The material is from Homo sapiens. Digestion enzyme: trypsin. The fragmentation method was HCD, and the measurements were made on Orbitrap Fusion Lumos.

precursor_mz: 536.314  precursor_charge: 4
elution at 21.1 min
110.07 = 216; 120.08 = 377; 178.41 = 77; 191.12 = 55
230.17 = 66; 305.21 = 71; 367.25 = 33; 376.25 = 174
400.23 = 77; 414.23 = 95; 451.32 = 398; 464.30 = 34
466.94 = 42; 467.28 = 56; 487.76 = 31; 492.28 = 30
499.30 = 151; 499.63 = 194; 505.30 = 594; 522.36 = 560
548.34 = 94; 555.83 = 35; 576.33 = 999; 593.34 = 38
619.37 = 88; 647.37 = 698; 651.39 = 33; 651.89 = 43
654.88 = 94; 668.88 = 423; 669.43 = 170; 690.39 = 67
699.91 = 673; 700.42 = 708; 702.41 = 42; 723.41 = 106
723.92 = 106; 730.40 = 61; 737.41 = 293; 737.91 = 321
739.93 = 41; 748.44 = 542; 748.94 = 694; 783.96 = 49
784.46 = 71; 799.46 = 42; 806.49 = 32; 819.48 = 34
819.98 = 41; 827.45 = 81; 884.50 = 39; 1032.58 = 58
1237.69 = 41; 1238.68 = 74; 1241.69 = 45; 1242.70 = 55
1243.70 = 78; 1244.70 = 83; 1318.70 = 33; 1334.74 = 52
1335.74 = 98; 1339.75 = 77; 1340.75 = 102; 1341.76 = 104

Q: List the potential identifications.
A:
1. [TMTpro]-AEAAPPLRPEHFAK[TMTpro] - 99%

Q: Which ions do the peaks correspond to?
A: b3 576.33; y9++ isotope 700.42; b4 647.37; y10++ isotope 748.94; y9++ 699.91; b2 505.30; y2 522.36; y10++ 748.44; b10++ 668.88; y1 451.32; imm. F 120.08; b11++ isotope 737.91; b11++ 737.41; imm. H 110.07; y10+++ isotope 499.63; b1 376.25; y3 669.43; y10+++ 499.30; a3 548.34; a4 619.37; cleaved tag 305.21; y11++ isotope 784.46; int. PPLRPE 690.39; int. PLRPEH 730.40; y6 1032.58; y9+++ isotope 467.28; y11++ 783.96; y8++ isotope 651.89; y9+++ 466.94; y10-NH3++ 739.93; y12++ isotope 819.98; int. PLRPE 593.34; b8++ 555.83; int. PPLR 464.30; y12++ 819.48; int. PLR 367.25; y8++ 651.39; y4 806.49

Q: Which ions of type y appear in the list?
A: y1, y2, y3, y4, y6, y8, y9, y10, y11 and y12.